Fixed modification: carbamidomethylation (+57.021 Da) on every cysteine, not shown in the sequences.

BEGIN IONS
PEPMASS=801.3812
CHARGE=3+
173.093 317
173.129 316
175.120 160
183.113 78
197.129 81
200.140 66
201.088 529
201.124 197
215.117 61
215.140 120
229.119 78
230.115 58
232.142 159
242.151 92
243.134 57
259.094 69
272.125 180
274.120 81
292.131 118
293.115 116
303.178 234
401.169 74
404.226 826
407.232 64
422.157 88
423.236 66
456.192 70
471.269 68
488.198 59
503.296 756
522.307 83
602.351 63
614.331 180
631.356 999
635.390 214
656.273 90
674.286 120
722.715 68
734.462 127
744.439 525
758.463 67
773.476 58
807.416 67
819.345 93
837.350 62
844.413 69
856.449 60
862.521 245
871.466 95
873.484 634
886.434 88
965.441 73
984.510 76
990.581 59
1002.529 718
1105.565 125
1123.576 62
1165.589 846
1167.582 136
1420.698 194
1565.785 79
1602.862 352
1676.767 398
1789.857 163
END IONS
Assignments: 175.120 -> y1 | 232.142 -> y2 | 303.178 -> y3 | 404.226 -> y4 | 503.296 -> y5 | 631.356 -> y6 | 744.439 -> y7 | 873.484 -> y8 | 1002.529 -> y9 | 1165.589 -> y10 | 1565.785 -> y13 | 201.088 -> b2 | 272.125 -> b3 | 401.169 -> b4 | 488.198 -> b5 | 674.286 -> b6 | 837.350 -> b7 | 215.117 -> y2-NH3 | 614.331 -> y6-NH3 | 856.449 -> y8-NH3 | 984.510 -> y9-H2O | 1420.698 -> y12-NH3 | 656.273 -> b6-H2O | 173.093 -> a2 | 173.129 -> VT-CO internal | 183.113 -> VT-H2O internal | 201.124 -> VT internal | 215.140 -> EL-CO internal | 230.115 -> QT internal | 242.151 -> LQ internal | 243.134 -> EL internal | 259.094 -> EE internal | 274.120 -> SW internal | 292.131 -> YQ internal | 293.115 -> YE internal | 422.157 -> YEE internal
Suggested sequence: AEAESWYQTK[+43.0058]YEELQVTAGR
Conf.: high
Chemical formula: C105H156N28O37; Theoretical neutral mass: 2401.1186 Da; Mass error: +1.3 ppm; Intensity explained: 74%; Backbone bonds with an ion: 16 of 19; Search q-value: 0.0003; Species: Homo sapiens; Residues the ladder does not order: A1-E2, Q8-K10

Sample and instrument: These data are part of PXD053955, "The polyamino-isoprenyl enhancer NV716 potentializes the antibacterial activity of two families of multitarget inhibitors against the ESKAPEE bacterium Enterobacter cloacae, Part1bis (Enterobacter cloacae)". This sample is of Enterobacter cloacae origin. Cells treated overnight with probe plus NV716 were bead-lysed, clicked to desthiobiotin-PEG3-azide and enriched on streptavidin. Proteins ran briefly into a NuPAGE gel and were trypsin digested. LC-MS/MS ran on a Q Exactive Plus with HCD, label-free quantification. Experimental condition: strain: ATCC 23355; material: cell lysate; extract: streptavidin enrichment of click-labelled proteins. Digest: trypsin. Spectra from Q Exactive Plus. These are deconvoluted peaks, so an ion of higher charge, the precursor included, can appear at its 1+ m/z.